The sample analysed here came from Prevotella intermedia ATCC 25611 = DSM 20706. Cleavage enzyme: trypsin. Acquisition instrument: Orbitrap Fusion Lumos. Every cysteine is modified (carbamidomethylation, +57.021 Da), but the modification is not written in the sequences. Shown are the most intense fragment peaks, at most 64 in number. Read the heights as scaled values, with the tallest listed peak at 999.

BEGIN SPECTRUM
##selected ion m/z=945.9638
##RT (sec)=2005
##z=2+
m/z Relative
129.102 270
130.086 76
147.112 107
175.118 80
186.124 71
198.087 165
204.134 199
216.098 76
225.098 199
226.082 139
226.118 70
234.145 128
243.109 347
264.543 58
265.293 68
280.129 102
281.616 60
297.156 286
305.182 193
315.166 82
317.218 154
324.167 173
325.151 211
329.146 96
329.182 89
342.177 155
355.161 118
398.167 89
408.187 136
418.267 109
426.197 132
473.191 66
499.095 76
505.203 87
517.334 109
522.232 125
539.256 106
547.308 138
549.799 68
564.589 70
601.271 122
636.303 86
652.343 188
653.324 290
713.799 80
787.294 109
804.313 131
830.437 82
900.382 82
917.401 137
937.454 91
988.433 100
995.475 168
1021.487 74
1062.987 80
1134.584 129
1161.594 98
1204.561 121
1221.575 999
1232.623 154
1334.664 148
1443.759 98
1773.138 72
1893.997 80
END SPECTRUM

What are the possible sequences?
QNVTNLPEGNNYELASK, probability 0.99

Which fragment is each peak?
147.112 y1, 234.145 y2, 305.182 y3, 418.267 y4, 547.308 y5, 995.475 y9, 1221.575 y11, 1334.664 y12, 243.109 b2, 342.177 b3, 129.102 y1-H2O, 130.086 y1-NH3, 225.098 b2-H2O, 226.082 b2-NH3, 324.167 b3-H2O, 325.151 b3-NH3, 426.197 b4-NH3, 539.256 b5-H2O, 652.343 b6-H2O, 653.324 b6-NH3, 937.454 precursor-NH3(2+), 198.087 TN-H2O internal, 216.098 TN internal, 297.156 NVT-H2O internal, 315.166 NVT internal, 329.182 TNL internal, 398.167 PEGN internal

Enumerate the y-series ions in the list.
y1, y2, y3, y4, y5, y9, y11 and y12.

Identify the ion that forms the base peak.
m/z 1221.575 is labelled y11, which refers to the last 11 residues (PEGNNYELASK), charge 1+.

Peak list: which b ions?
b2 and b3.

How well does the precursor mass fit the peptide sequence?
m/z (calc) = 945.9632; error = +0.6 ppm.